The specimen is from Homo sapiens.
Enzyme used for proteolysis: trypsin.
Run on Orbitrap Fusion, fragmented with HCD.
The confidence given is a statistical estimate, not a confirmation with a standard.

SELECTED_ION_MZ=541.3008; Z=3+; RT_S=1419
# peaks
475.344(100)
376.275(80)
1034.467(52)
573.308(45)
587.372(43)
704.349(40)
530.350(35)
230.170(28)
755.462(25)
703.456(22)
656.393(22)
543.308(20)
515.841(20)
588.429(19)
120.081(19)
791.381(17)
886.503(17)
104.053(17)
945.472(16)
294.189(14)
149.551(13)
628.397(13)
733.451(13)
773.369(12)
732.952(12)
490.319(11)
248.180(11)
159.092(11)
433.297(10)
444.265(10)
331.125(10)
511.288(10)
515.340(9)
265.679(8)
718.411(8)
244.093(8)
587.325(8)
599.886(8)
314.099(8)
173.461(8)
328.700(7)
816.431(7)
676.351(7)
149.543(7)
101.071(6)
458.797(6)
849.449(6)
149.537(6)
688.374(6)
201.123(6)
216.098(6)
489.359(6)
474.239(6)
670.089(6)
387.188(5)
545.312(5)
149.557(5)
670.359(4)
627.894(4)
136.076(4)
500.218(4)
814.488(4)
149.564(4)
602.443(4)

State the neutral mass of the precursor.
M = (m/z − 1.00728) × 3 = 1620.881 Da.

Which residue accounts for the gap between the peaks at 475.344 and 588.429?
The two peaks differ by 113.085; this matches leucine or isoleucine (L/I), residue mass 113.084.

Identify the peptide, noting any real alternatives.
[+229.1629]-VDEMSQDIVK[+229.1629] (near certain)

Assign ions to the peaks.
101.071 [Imm-Q], 104.053 [Imm-M], 216.098 [int(SQ)], 230.170 [cleaved tag], 244.093 [int(QD)], 331.125 [int(SQD)], 376.275 [y1], 444.265 [b2], 475.344 [y2], 545.312 [a3], 573.308 [b3], 588.429 [y3], 676.351 [a4], 703.456 [y4], 704.349 [b4], 773.369 [b5-H2O], 791.381 [b5], 814.488 [y5-NH3], 1034.467 [b7]

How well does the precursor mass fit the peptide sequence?
The expected m/z is 541.3006, making the error +0.4 ppm.

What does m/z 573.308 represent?
m/z: 573.308 | Ion: b3 | Description: the first 3 residues (VDE), charge 1+

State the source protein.
Eukaryotic translation initiation factor 3 subunit H (EIF3H, O15372), residues 250 to 259.

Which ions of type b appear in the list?
b2, b3, b4, b5 and b7.